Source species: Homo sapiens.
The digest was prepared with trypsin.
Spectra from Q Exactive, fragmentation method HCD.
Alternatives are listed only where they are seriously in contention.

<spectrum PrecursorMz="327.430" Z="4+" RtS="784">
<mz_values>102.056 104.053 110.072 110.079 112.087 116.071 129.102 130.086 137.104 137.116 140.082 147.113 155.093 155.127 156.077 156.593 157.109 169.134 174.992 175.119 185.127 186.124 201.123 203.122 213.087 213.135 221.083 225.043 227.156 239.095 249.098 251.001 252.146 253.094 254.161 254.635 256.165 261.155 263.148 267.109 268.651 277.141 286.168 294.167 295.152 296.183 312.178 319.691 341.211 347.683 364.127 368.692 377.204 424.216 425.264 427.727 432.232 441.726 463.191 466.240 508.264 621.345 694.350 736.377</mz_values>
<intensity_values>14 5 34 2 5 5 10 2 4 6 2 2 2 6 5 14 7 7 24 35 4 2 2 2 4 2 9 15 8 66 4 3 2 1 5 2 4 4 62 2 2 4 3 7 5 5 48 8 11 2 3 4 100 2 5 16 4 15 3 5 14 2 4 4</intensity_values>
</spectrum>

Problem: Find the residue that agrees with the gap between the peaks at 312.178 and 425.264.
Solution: The observed gap, 113.086, agrees with the residue mass of leucine or isoleucine (L/I), 113.084.

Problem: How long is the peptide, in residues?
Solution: 10 amino acid residues.

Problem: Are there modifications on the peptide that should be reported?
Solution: No, nothing to report.

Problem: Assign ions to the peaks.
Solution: 102.056 -> imm E, 110.072 -> imm H, 112.087 -> imm R-NH3, 156.593 -> y2++, 157.109 -> b2++, 175.119 -> y1, 213.087 -> internal PD, 213.135 -> y3++, 254.161 -> internal RP, 254.635 -> b4-NH3++, 263.148 -> b4++, 268.651 -> y4-H2O++, 294.167 -> y2-H2O, 295.152 -> y2-NH3, 296.183 -> b2-NH3, 312.178 -> y2, 319.691 -> b5++, 368.692 -> b6-NH3++, 377.204 -> b6++, 425.264 -> y3, 441.726 -> b7++, 508.264 -> b4-NH3, 621.345 -> b5-NH3, 736.377 -> b6-NH3

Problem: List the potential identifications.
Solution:
1. RRPDLDEIHR - 0.99

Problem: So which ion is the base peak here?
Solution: The signal at m/z 377.204 corresponds to b6++, namely the first 6 residues (RRPDLD), charge 2+.

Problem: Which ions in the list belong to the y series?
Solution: y1, y2 and y3.

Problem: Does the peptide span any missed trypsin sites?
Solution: Count: 1. Location: after R1.